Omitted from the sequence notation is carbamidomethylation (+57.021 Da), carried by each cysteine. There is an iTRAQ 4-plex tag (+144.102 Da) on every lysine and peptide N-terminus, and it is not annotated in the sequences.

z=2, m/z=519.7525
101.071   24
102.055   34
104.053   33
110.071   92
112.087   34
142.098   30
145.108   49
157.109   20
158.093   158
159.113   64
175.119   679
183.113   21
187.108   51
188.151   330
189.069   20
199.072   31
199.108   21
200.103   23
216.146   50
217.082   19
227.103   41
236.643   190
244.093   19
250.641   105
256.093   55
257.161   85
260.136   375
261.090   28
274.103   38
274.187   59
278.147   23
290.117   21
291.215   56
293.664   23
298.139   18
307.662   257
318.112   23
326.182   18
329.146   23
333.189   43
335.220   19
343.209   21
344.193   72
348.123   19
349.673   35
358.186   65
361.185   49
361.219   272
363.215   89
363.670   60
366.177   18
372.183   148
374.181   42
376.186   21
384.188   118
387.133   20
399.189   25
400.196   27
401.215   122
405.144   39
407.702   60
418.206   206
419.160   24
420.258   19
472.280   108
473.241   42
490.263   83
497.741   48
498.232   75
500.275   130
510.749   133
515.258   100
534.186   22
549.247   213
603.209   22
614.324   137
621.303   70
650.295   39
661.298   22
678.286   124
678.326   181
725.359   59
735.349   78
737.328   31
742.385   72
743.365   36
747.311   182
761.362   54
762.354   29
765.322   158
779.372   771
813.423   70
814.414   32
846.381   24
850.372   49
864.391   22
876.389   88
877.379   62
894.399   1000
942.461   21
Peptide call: DTGMESVR
Reliability: 99%
Runners-up: nothing close
Elemental formula: C38[13C]3H71N12[15N]O16S | Calculated monoisotopic mass: 1037.4933 Da | Mass error: -2.8 ppm | Intensity explained: 51% | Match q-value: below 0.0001 | From protein: Sperm microtubule inner protein 6 (SPMIP6, Q2MH31) | Position in protein: 132-139 | Protein's organism: Mus musculus | Observed mass: 1037.490 Da
Fragment annotation:
102.055	imm E
104.053	imm M
112.087	imm R-NH3
145.108	cleaved tag
157.109	y1-H2O
158.093	y1-NH3
159.113	internal SV-CO
175.119	y1
187.108	internal SV
189.069	internal GM
199.072	internal ES-H2O
217.082	internal ES
257.161	y2-NH3
260.136	b1
261.090	internal ME
274.187	y2
290.117	internal TGM
318.112	internal GME
333.189	a2
343.209	y3-H2O
344.193	y3-NH3
348.123	internal MES
361.185	b2
361.219	y3
400.196	b3-H2O
405.144	internal GMES
418.206	b3
419.160	internal TGME
473.241	y4-NH3
490.263	y4
510.749	precursor-H2O^2+
549.247	b4
621.303	y5
650.295	a5
661.298	y6-NH3
678.286	b5
678.326	y6
737.328	a6
747.311	b6-H2O
761.362	y7-H2O
765.322	b6
779.372	y7
846.381	b7-H2O
864.391	b7

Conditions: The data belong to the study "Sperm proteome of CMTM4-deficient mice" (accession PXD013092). Organism: Mus musculus. Experimental condition: material: sperm; itraq mix: Cmtm4 knockout and wild type. The protease used was trypsin. These spectra were measured on Q Exactive.